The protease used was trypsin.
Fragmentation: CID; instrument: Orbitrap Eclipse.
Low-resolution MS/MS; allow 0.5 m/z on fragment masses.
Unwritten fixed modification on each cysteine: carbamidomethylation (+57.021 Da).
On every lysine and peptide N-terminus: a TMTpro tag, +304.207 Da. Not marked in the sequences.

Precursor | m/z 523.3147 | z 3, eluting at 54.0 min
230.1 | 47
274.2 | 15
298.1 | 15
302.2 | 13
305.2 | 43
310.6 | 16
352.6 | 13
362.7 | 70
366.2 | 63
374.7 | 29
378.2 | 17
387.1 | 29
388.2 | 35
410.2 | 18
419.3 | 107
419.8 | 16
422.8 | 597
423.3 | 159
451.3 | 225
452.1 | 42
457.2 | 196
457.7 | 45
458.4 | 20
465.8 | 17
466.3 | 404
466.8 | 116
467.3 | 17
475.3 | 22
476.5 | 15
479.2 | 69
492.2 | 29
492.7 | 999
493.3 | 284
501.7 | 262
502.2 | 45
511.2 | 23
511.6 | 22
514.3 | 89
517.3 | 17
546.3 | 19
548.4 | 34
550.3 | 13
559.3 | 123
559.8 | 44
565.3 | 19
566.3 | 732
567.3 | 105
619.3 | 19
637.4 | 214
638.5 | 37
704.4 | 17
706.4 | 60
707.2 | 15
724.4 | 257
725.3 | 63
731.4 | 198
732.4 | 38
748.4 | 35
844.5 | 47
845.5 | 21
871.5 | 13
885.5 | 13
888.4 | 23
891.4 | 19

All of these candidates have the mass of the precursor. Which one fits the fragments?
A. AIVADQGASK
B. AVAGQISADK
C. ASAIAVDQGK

Candidate B. Matching b and y ions: 2 for A, 11 for B and 1 for C.

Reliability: 99%
Ions assigned: 492.7: b8-18^2; 566.3: y2; 422.8: b6^2; 466.3: b7^2; 501.7: b8^2; 724.4: y4; 451.3: y1; 637.4: y3; 731.4: b5; 457.2: b7-18^2 or b2-18; 559.3: b9^2; 419.3: y5^2; 567.3: y2 iso1; 362.7: y4^2; 725.3: y4 iso1; 366.2: b5^2; 706.4: y4-18; 844.5: b6; 452.1: y1 iso1; 732.4: b5 iso1; 638.5: y3 iso1; 548.4: y2-18; 475.3: b2; 845.5: b6 iso1; 707.2: y4-18 iso1